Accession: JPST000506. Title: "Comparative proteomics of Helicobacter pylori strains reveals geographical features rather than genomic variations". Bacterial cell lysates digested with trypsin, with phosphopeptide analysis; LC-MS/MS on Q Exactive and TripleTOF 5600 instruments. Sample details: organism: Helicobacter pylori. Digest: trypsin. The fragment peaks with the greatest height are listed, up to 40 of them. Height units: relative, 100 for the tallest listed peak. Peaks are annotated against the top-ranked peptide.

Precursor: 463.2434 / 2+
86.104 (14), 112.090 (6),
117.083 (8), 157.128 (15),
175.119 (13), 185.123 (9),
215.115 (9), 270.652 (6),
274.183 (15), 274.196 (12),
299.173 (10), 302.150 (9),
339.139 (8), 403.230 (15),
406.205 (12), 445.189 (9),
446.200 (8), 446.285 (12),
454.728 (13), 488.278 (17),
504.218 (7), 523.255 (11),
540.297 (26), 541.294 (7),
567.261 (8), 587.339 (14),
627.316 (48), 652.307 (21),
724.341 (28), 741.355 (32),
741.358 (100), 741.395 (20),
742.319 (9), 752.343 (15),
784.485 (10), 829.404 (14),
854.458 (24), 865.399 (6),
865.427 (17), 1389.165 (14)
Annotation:
* 175.12 = y1+
* 274.18 = y2+
* 403.23 = y3+
* 540.30 = y4+
* 270.65 = y4++
* 627.32 = y5+
* 741.36 = y6+
* 854.46 = y7+
* 299.17 = b3+
* 523.26 = b5+
* 652.31 = b6+
* 724.34 = y6-NH3+
* 454.73 = prec-NH3++
* 339.14 = internal-NSH
Interpretation: ALNSHEVR [confident, 99%]
Mods: none
Molecular formula: C38H64N14O13
Theoretical neutral mass: 924.4777 Da
Bonds covered: 7 of 7
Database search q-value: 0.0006
Measured neutral mass: 924.472 Da
Stretches of unproven order: none